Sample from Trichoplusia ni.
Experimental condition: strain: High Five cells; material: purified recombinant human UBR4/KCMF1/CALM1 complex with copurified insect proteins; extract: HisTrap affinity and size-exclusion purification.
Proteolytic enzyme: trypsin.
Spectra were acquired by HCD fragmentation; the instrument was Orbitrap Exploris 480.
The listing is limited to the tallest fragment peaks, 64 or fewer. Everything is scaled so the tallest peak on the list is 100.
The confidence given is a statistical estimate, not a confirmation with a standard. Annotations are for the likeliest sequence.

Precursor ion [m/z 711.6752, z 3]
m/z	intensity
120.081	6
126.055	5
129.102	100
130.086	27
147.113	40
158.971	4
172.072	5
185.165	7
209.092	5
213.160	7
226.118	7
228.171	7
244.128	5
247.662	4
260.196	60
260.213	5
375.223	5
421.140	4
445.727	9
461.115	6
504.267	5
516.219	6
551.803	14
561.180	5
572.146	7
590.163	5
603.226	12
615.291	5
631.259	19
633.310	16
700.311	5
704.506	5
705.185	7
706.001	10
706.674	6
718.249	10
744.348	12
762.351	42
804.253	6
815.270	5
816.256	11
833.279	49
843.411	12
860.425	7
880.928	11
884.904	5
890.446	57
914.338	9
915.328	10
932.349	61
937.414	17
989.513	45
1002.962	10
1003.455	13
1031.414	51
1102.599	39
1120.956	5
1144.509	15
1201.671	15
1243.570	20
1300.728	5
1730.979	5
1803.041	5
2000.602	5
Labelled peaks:
ion	m/z
y_1-H2O	129.102
y_1-NH3	130.086
y_1	147.113
int VL-CO	185.165
int VL	213.160
b_2-H2O	226.118
int VK	228.171
b_2	244.128
y_2	260.196
y_3	375.223
y_7²⁺	445.727
int DDDD	461.115
y_4	504.267
y_9²⁺	551.803
b_5	603.226
y_5	633.310
precursor-NH3³⁺	706.001
b_6	718.249
y_6-H2O	744.348
y_6	762.351
b_7-H2O	815.270
b_7-NH3	816.256
b_7	833.279
y_15²⁺	880.928
y_7	890.446
b_8-H2O	914.338
b_8-NH3	915.328
b_8	932.349
b_16²⁺	937.414
y_8	989.513
y_17²⁺	1002.962
y_17²⁺ 13C	1003.455
b_9	1031.414
y_9	1102.599
b_10	1144.509
y_10	1201.671
b_11	1243.570
y_11	1300.728
Candidate: KDEDDDDVVLVKEEEDLK
Probability: 99%
Mods: none
Calculated mass: 2132.0009 Da
Precursor error: +1.4 ppm
Intensity explained: 84%
Bond coverage: 16 of 17
Measured neutral mass: 2132.004 Da